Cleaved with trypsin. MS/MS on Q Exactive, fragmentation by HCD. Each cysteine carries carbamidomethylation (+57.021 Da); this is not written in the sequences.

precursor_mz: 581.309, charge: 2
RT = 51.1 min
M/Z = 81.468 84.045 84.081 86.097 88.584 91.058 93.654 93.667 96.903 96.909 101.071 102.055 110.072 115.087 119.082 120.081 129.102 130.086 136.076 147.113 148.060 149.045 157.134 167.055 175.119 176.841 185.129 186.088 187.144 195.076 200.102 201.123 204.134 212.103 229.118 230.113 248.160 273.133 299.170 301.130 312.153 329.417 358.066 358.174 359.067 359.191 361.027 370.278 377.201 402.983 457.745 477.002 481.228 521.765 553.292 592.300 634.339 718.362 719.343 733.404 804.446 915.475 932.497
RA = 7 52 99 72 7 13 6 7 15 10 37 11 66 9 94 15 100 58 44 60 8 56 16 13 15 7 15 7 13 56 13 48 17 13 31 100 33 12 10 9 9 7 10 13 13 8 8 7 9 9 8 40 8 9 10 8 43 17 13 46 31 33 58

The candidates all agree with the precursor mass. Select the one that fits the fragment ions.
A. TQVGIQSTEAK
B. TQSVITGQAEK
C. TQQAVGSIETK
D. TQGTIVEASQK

C, i.e. TQQAVGSIETK.

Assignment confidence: 0.99
Assignments:
84.045	imm(E-H2O)
84.081	imm(K-NH3)
86.097	imm(L/I)
101.071	imm(Q)
102.055	imm(E)
129.102	y1-H2O
130.086	y1-NH3
147.113	y1
212.103	b2-H2O
230.113	b2
248.160	y2
299.170	internal QAV
358.174	b3
359.191	y3-H2O
377.201	y3
457.745	y9-H2O^2+
634.339	y6
733.404	y7
804.446	y8
915.475	y9-NH3
932.497	y9